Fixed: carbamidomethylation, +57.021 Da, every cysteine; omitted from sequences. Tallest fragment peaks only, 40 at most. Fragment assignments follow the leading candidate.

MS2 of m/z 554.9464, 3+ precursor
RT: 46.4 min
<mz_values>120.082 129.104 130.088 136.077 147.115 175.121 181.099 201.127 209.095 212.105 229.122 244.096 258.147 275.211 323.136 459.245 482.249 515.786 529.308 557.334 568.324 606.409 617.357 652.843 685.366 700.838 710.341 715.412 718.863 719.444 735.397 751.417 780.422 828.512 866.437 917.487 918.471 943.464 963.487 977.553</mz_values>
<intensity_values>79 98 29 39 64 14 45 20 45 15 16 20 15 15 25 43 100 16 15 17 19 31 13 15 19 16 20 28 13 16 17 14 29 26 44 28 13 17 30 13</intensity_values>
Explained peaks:
- y(1)+, 147.115
- y(5)+, 617.357
- y(6)+, 780.422
- y(7)+, 917.487
- y(7)++, 459.245
- y(8)++, 515.786
- y(11)++, 718.863
- y(1)-H2O+, 129.104
- y(1)-NH3+, 130.088
- y(2)-H2O+, 258.147
- y(10)-H2O++, 652.843
- y(11)-NH3++, 710.341
- b(2)-H2O+, 209.095
- b(3)-H2O+, 323.136
- imm Y, 136.077
Assignment: EPNEYIHYDLLEK - 0.99
Elemental formula: C76H111N17O25; Calculated monoisotopic mass: 1661.7937 Da; Mass error: +14.2 ppm; Matched intensity: 43%; Bonds covered: 6 of 12; Protein: Aconitate hydratase, mitochondrial (ACO2, Q99798); Specificity: one end was not made by the enzyme

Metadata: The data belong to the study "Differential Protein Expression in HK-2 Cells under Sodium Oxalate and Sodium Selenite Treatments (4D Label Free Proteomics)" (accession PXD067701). Organism of origin: Homo sapiens. Recorded for this sample: strain: HK-2; material: cells. Proteins were cut into peptides with trypsin. Instrument: Q Exactive (fragmentation by HCD).